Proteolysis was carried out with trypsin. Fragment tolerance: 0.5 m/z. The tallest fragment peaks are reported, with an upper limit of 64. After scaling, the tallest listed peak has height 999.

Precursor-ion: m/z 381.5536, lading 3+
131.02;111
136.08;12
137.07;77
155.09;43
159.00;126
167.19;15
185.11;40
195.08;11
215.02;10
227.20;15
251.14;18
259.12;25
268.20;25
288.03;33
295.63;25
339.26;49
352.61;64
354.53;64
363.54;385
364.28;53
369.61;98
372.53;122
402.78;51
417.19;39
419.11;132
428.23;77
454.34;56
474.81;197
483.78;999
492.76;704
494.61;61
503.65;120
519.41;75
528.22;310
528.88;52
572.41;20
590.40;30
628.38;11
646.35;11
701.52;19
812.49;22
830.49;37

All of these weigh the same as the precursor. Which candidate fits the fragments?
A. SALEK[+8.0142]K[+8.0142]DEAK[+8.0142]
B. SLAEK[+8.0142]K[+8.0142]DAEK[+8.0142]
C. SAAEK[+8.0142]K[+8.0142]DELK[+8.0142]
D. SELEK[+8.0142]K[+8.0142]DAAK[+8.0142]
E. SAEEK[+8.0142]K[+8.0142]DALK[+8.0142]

Selected: E, SAEEK[+8.0142]K[+8.0142]DALK[+8.0142]. The matched b and y ions number 5 for A, 3 for B, 6 for C, 3 for D and 16 for E.

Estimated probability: 99%
Peak identities: 131.02 is a2, 137.07 is y1-H2O, 155.09 is y1, 159.00 is b2, 268.20 is y2, 288.03 is b3, 295.63 is y5^2+, 339.26 is y3, 363.54 is y6^2+, 402.78 is b7^2+, 417.19 is b4, 428.23 is y7^2+, 454.34 is y4, 483.78 is y8-H2O^2+, 492.76 is y8^2+, 519.41 is y9-H2O^2+, 528.22 is y9^2+, 590.40 is y5